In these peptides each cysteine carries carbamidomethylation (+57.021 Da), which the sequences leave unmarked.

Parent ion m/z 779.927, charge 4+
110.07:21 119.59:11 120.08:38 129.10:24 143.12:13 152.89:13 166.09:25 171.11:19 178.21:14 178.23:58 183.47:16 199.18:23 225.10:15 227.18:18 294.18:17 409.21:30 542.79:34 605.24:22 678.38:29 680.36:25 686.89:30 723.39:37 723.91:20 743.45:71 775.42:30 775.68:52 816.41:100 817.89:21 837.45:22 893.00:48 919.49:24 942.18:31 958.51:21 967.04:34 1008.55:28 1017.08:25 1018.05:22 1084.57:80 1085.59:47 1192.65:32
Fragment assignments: y1 +F at 166.09 | y2 +K at 294.18 | y3 +D at 409.21 | y6 +ASL at 680.36 | y10 at 1084.57 | y10²⁺ at 542.79 | y15²⁺ at 816.41 | y27⁴⁺ at 723.39 | b2 +LL at 227.18 | b13²⁺ at 686.89 | b14²⁺ +L at 743.45 | b17²⁺ +PSD at 893.00 | b19²⁺ +FT at 1017.08 | b19³⁺ at 678.38 | a2 at 199.18 | p-H2O⁴⁺ at 775.42 | p-NH3⁴⁺ at 775.68 | int AV-CO at 143.12 | int AV at 171.11 | int SH at 225.10 | immonium H at 110.07 | immonium F at 120.08
Suggested sequence: LLSHSLLVTLASHLPSDFTPAVHASLDKF, probability 0.90
Modifications: none
Elemental formula: C144H226N36O41
Theoretical neutral mass: 3115.6706 Da
Explained intensity: 63%
Bonds covered: 9 of 28
Protein: Hemoglobin subunit alpha (HBA, P01966)
Residues: 101-129
Protein's organism: Bos taurus
Peptide ends: one end was not made by the enzyme

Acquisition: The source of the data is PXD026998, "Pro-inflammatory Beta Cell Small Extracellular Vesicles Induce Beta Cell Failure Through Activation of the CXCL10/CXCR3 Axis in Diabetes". The sample derives from Mus musculus. Recorded for this sample: strain: MIN6; material: small extracellular vesicles from beta cells. Protease: trypsin. Acquisition details: instrument Orbitrap Fusion Lumos, fragmentation HCD.